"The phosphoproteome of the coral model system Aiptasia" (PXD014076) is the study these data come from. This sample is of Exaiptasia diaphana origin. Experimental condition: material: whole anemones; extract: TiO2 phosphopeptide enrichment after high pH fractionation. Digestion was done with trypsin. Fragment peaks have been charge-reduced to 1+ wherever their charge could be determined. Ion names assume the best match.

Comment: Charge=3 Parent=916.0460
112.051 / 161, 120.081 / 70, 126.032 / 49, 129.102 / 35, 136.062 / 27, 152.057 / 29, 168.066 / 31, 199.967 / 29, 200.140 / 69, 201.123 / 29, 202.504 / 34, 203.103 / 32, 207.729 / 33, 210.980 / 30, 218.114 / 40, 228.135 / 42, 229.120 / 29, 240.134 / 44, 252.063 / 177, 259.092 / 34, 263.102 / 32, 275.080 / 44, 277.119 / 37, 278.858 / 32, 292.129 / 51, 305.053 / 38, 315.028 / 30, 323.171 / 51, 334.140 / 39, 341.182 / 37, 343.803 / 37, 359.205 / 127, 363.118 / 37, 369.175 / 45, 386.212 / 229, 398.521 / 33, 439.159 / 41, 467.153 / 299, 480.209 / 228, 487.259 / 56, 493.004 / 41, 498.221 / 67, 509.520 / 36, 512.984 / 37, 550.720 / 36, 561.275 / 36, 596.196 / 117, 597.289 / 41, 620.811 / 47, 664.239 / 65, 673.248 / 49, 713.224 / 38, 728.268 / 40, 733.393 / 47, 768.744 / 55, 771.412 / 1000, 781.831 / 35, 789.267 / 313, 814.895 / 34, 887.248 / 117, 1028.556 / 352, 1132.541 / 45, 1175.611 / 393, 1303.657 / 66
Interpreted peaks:
561.275: y5
771.412: y7
386.212: y7++
1028.556: y10
1175.611: y11
1303.657: y12
887.248: b7
789.267: b7-H3PO4
673.248: b12-H3PO4++
713.224: b12-H2O++
201.123: SL internal
292.129: FGS internal
120.081: F immonium
Call: (-17.03)-QGS(+79.97)RNS(+79.97)NPEDNTQFGSLPLQNSGR
Reliability: 90%
PTMs: cyclisation to pyroglutamate on the N-terminus, phosphorylation on S3 and phosphorylation on S6
Precursor mass error: -0.7 ppm
Bonds covered: 6 of 23
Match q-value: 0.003
From protein: Uncharacterized protein (A0A913WTR5)
Species: Exaiptasia diaphana